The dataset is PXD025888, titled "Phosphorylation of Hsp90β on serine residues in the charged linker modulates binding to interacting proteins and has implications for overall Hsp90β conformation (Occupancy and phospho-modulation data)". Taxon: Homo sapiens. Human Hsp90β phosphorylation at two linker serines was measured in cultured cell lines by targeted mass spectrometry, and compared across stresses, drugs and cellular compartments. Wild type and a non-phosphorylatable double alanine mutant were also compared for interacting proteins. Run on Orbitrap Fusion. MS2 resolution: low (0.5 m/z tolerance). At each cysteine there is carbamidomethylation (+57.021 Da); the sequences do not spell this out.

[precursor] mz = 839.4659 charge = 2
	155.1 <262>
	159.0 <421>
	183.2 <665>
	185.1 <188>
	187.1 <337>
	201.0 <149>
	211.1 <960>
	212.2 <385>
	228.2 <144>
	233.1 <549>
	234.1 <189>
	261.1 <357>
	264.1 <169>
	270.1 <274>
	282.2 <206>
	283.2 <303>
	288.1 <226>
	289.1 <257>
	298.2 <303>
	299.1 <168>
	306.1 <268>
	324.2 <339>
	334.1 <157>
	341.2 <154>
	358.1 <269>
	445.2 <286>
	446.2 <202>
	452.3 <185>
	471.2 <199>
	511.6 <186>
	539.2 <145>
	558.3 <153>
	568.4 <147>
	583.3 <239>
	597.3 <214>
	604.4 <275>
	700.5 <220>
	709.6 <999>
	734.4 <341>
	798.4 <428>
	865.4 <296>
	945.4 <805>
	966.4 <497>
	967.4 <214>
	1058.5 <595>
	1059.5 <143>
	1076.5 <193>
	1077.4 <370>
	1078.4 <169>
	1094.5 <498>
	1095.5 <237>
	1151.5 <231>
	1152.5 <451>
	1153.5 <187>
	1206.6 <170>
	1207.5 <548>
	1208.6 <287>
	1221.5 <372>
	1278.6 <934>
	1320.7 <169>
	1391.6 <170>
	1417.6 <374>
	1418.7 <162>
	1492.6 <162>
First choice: LFPLIQTMHSNLAGK[+8.0142] [confident]
PTMs: a heavy SILAC label on K15
Formula: C70[13C]6H124N18[15N]2O20S
Theoretical neutral mass: 1676.9163 Da
Precursor mass error: +0.5 ppm
Intensity explained: 39%
Bonds covered: 10 of 14
Protein: Polyadenylate-binding protein 4 (PABPC4, Q13310)
Protein positions: 575-589
Protein's organism: Homo sapiens
Observed mass: 1676.917 Da
Assignments: y(1) = 155.1, a(2) = 233.1, b(2) = 261.1, y(3) = 283.2, b(3)-NH3 = 341.2, b(3) = 358.1, b(4) = 471.2, y(6) = 597.3, y(11)++ = 604.4, y(13)-H2O++ = 700.5, y(13)++ = 709.6, y(7) = 734.4, y(8) = 865.4, y(9) = 966.4, y(9) M+1 = 967.4, y(10)-H2O = 1076.5, y(10) = 1094.5, y(10) M+1 = 1095.5, b(10)-NH3 = 1151.5, y(11) = 1207.5, y(11) M+1 = 1208.6, y(12) = 1320.7, y(13) = 1417.6, y(13) M+1 = 1418.7